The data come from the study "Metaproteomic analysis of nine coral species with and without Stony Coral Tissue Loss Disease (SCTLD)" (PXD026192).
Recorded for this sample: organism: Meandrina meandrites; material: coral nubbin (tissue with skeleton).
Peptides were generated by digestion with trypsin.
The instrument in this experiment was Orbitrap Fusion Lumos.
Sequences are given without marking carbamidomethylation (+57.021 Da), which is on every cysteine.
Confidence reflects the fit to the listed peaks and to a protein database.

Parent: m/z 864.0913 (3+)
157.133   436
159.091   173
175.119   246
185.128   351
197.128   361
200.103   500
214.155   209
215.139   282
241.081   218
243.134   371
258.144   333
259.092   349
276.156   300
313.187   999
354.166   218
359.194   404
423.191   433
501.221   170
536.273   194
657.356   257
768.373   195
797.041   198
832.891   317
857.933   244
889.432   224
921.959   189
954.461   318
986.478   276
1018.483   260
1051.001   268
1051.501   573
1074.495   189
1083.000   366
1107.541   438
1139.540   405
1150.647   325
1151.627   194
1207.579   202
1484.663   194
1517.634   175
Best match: IAQLEEELEEERTQNELLM[+15.9949]EK (99%)
Mods: oxidation on M19; Mass error: +1.6 ppm; Explained intensity: 72%; Observed mass: 2589.252 Da
Explained peaks: y2 (276.156), y3 (423.191), y4 (536.273), y12(2+) (768.373), y13(2+) (832.891), y14(2+) (889.432), y16(2+) (1018.483), y17(2+) (1083.000), y18(2+) (1139.540), b2 (185.128), b3 (313.187), y2-H2O (258.144), y3-CH4SO (359.194), y16-CH4SO(2+) (986.478), y17-CH4SO(2+) (1051.001), y17-NH3(2+) (1074.495), y18-CH4SO(2+) (1107.541), a2 (157.133), internal AQ (200.103), internal LE-CO (215.139), internal EE-H2O (241.081), internal LE (243.134), internal EE (259.092), internal LEEE (501.221), y17-CH4SO(2+) 13C (1051.501)